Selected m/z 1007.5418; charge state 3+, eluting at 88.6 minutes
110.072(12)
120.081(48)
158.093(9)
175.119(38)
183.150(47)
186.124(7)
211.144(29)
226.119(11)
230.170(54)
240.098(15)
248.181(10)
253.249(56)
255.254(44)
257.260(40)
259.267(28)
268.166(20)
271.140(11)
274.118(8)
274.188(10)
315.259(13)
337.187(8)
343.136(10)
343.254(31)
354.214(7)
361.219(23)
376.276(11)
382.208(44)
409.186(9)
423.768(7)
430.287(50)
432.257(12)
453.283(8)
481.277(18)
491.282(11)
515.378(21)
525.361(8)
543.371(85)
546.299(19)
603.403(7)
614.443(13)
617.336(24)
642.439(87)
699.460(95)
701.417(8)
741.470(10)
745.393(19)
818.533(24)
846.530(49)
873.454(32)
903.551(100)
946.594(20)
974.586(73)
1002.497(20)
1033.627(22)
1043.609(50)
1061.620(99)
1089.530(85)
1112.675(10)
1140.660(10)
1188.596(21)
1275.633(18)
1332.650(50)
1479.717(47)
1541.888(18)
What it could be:
  [+229.1629]-LSLVGFGASPLGNVFGSVSEQQANASVR, probability 99%
PTMs: a TMT 6/10/11-plex tag on the N-terminus
Explained intensity: 82%
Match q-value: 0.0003
Observed mass: 3019.604 Da
Annotated peaks:
110.072(12) unassigned
120.081(48) immonium F
158.093(9) y1-NH3
175.119(38) y1
183.150(47) internal PL-CO
186.124(7) unassigned
211.144(29) internal PL
226.119(11) unassigned
230.170(54) cleaved tag
240.098(15) unassigned
248.181(10) unassigned
253.249(56) unassigned
255.254(44) unassigned
257.260(40) unassigned
259.267(28) unassigned
268.166(20) internal PLG
271.140(11) internal GNV
274.118(8) unassigned
274.188(10) y2
315.259(13) a1
337.187(8) unassigned
343.136(10) unassigned
343.254(31) b1
354.214(7) unassigned
361.219(23) y3
376.276(11) unassigned
382.208(44) internal PLGN
409.186(9) unassigned
423.768(7) unassigned
430.287(50) b2
432.257(12) y4
453.283(8) unassigned
481.277(18) internal PLGNV
491.282(11) unassigned
515.378(21) a3
525.361(8) b3-H2O
543.371(85) b3
546.299(19) y5
603.403(7) unassigned
614.443(13) a4
617.336(24) y6
642.439(87) b4
699.460(95) b5
701.417(8) unassigned
741.470(10) unassigned
745.393(19) y7
818.533(24) a6
846.530(49) b6
873.454(32) y8
903.551(100) b7
946.594(20) a8
974.586(73) b8
1002.497(20) y9
1033.627(22) a9
1043.609(50) b9-H2O
1061.620(99) b9
1089.530(85) y10
1112.675(10) unassigned
1140.660(10) b10-H2O
1188.596(21) y11
1275.633(18) y12
1332.650(50) y13
1479.717(47) y14
1541.888(18) b14

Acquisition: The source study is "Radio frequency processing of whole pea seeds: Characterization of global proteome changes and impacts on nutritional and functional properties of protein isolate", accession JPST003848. Sample: Lathyrus oleraceus subsp. oleraceus. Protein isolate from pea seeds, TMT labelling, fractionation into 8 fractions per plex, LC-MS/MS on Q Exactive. Recorded for this sample: material: seed protein isolate. The digestion used trypsin. The measurements were made on Q Exactive.